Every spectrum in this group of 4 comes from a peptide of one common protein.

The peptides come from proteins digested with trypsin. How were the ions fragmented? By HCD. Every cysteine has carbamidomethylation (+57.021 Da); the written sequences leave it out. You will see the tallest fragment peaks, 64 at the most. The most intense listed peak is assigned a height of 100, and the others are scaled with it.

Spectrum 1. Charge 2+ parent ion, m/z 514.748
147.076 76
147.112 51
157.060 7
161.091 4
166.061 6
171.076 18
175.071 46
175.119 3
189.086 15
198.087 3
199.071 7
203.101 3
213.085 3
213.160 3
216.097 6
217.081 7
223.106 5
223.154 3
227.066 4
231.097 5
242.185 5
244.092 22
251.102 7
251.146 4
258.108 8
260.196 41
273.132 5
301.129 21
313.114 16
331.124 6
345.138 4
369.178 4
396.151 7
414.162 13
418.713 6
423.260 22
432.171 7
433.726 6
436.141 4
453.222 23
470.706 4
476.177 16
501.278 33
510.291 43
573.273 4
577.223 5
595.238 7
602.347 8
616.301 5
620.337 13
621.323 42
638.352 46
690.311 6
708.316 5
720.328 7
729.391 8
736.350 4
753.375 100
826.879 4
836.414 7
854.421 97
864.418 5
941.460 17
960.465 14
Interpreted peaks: y1 +K = 147.112, y2 +L = 260.196, y3 +Y = 423.260, y4 +S = 510.291, y5 +Q = 638.352, y6 +D = 753.375, y7 +T = 854.421, y8 +S = 941.460, b2 +SS = 175.071, y2-H2O = 242.185, y5-H2O = 620.337, y5-NH3 = 621.323, y6-NH3 = 736.350, y7-H2O = 836.414, y7-H2O 2+ = 418.713, b2-H2O = 157.060, b3-H2O = 258.108, a2 = 147.076, int(ST-CO) = 161.091, int(ST-H2O) = 171.076, int(ST) = 189.086, int(QS-H2O) = 198.087, int(TD-H2O) = 199.071, int(QS) = 216.097, int(TD) = 217.081, int(SY-CO) = 223.106, int(DQ) = 244.092, int(SY) = 251.102, int(DQS-H2O) = 313.114, int(DQS) = 331.124, int(TDQ) = 345.138, int(STDQ) = 432.171
Interpretation: SSTDQSYLK
Posterior probability: 0.99

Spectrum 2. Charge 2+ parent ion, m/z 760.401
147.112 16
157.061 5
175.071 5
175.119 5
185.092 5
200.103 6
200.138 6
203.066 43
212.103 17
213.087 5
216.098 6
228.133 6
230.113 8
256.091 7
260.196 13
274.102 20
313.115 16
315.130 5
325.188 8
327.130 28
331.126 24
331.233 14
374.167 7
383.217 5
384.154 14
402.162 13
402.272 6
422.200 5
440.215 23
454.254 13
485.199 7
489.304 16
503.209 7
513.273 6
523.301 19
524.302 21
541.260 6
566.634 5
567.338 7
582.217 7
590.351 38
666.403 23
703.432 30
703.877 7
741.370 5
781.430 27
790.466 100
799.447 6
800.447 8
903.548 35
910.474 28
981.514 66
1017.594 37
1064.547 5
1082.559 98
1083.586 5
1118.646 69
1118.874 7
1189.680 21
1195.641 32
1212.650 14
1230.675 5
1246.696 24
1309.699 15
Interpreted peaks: y1 +K = 147.112, y2 +L = 260.196, y3 +A = 331.233, y4 +A = 402.272, y5 +S = 489.304, y6 +T = 590.351, y7 +I = 703.432, y8 +S = 790.466, y9 +L = 903.548, y10 +N = 1017.594, y11 +T = 1118.646, y12 +A = 1189.680, y13 +G = 1246.696, b2 +SD = 203.066, b3 +A = 274.102, b4 +G = 331.126, b5 +A = 402.162, b6 +T = 503.209, b3-H2O = 256.091, b4-H2O = 313.115, b5-H2O = 384.154, b6-H2O = 485.199, a2 = 175.071, a5 = 374.167, int(AGA) = 200.103, int(NL-CO) = 200.138, int(GAT-H2O) = 212.103, int(TN) = 216.098, int(NL) = 228.133, int(GAT) = 230.113, int(DAGA) = 315.130
Interpretation: SDAGATNLSITSAALK
Posterior probability: 0.99

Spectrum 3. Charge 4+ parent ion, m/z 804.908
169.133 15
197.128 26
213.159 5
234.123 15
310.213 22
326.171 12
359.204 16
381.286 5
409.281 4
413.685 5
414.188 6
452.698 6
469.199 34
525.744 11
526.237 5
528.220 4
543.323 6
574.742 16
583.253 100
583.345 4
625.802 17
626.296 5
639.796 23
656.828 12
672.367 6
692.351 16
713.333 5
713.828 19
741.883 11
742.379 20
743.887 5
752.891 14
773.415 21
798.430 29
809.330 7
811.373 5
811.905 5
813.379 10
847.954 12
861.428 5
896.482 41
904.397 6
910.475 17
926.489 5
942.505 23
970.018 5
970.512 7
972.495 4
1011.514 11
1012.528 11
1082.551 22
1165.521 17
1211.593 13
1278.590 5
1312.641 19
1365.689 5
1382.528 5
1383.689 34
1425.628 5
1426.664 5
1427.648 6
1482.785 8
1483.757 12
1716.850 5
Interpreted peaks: y3 +PSR = 359.204, y5 +AL = 543.323, y6 +E = 672.367, y7 +T = 773.415, y8 +H = 910.475, y9 +T = 1011.514, y10 +A = 1082.551, y11 +E = 1211.593, y12 +T = 1312.641, y12 2+ = 656.828, y13 +A = 1383.689, y13 2+ = 692.351, y14 2+ +V = 741.883, y15 2+ +L = 798.430, y16 2+ +V = 847.954, y17 2+ +P = 896.482, y18 2+ +F = 970.018, b4 = 528.220, b7 +GSH = 809.330, b8 2+ +Q = 469.199, b9 2+ +I = 525.744, b10 +D = 1165.521, b10 2+ = 583.253, b11 +I = 1278.590, b11 2+ = 639.796, b12 +F = 1425.628, b12 2+ = 713.333, y13-H2O = 1365.689, b10-NH3 2+ = 574.742, b15-H2O = 1716.850, a2 = 234.123, int(PV-CO) = 169.133, int(PV) = 197.128, int(VL) = 213.159, int(PVL) = 310.213, int(PVLV) = 409.281, y14 2+ isotope = 742.379, y18 2+ isotope = 970.512
Interpretation: NFHEGSHQIDIFPVLVATEATHTEALPSR
Posterior probability: 0.99

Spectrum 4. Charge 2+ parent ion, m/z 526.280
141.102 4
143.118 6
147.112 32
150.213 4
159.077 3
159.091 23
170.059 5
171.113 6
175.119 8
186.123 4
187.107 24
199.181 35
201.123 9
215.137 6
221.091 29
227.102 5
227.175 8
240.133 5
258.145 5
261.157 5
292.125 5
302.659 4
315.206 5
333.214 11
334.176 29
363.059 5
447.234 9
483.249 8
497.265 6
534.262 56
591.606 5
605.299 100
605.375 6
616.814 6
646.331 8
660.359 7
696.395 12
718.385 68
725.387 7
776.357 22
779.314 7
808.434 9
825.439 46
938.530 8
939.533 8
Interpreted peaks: y1 +R = 175.119, y5 = 447.234, y6 +S = 534.262, y7 +A = 605.299, y8 +L = 718.385, b2 +YG = 221.091, b3 +I = 334.176, int(GI-CO) = 143.118, int(AS) = 159.077, int(GI) = 171.113, int(IL-CO) = 199.181, int(IL) = 227.175
Interpretation: YGILASSGAGR
Posterior probability: 0.99

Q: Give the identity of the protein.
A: Schlafen group 3-like DNA/RNA helicase domain-containing protein (Bd2676, Q6MJU2, Bdellovibrio bacteriovorus).

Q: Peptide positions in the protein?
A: NFHEGSHQIDIFPVLVATEATHTEALPSR (111-139), SDAGATNLSITSAALK (206-221), YGILASSGAGR (509-519), SSTDQSYLK (598-606).

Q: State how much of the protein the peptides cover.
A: Of the 652 residues in the protein, the peptides cover 65, or 10%.